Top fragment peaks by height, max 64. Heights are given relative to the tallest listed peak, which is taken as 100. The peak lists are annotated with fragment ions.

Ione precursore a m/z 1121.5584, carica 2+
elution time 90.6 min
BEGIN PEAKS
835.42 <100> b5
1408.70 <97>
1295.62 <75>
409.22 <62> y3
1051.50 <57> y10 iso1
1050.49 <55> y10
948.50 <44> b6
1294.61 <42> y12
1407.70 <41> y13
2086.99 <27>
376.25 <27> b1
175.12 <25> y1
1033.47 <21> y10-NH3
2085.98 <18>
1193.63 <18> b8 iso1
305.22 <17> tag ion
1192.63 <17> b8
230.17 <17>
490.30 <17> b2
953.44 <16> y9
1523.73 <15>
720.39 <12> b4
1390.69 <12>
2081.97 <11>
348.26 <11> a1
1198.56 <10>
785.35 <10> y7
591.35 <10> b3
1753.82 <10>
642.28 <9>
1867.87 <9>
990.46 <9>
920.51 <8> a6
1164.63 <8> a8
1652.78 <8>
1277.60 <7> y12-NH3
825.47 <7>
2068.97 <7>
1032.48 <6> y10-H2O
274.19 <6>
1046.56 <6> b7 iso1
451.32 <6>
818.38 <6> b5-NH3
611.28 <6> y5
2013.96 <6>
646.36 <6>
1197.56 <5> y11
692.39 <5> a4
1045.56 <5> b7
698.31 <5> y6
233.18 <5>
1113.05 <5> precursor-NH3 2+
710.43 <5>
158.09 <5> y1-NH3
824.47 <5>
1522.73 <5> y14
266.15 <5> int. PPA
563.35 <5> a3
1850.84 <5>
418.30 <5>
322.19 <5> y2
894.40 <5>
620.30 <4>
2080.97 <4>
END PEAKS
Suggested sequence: (+304.21)-ANTEDLPFPPASSSDSFR (very strong, 99%)
Modifications: a TMTpro tag on the N-terminus
Chemical formula: C92[13C]7H149N23[15N]2O34
Mass error: +6.6 ppm
From protein: Phosphatidylserine decarboxylase proenzyme, mitochondrial (Pisd, Q8BSF4)
Taxon: Mus musculus
Neutral mass: 2241.102 Da

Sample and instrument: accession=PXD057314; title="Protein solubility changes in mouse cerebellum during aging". Organism(s): Mus musculus. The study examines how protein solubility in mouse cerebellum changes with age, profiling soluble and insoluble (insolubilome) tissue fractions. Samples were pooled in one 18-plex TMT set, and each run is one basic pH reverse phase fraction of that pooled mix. The sample: run type: fraction series; material: cerebellum; fraction: 54. Proteolytic enzyme: trypsin. MS instrument: Orbitrap Exploris 480 | fragmentation: HCD.